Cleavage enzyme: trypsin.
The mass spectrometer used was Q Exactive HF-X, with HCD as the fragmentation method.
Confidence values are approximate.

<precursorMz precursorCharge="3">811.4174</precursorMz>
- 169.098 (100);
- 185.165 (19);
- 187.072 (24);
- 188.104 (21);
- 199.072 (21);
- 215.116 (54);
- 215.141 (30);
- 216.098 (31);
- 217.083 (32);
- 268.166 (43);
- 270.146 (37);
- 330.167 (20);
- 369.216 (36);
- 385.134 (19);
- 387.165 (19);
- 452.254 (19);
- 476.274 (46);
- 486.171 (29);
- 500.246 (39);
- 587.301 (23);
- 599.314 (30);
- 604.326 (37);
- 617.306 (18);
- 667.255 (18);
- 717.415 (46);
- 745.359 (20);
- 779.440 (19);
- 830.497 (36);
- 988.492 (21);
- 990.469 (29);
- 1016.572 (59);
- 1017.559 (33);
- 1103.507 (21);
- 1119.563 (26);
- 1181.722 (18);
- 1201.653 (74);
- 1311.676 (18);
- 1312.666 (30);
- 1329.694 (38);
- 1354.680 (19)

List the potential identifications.
NTGNIVYNNIQGQGELLQSIEK (almost certain)

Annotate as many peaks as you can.
internal GE: 187.072
a2: 188.104
b2-NH3: 199.072
b2: 216.098
internal SIE: 330.167
b4: 387.165
y4: 476.274
b5: 500.246
y5-NH3: 587.301
b6: 599.314
y5: 604.326
y6: 717.415
b7-NH3: 745.359
y7: 830.497
b9: 990.469
y9: 1016.572
y11: 1201.653
y12-H2O: 1311.676
y12-NH3: 1312.666
y12: 1329.694

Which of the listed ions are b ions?
b2, b4, b5, b6 and b9.

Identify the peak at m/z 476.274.
At m/z 476.274 the ion is y4, which denotes the last 4 residues (SIEK), charge 1+.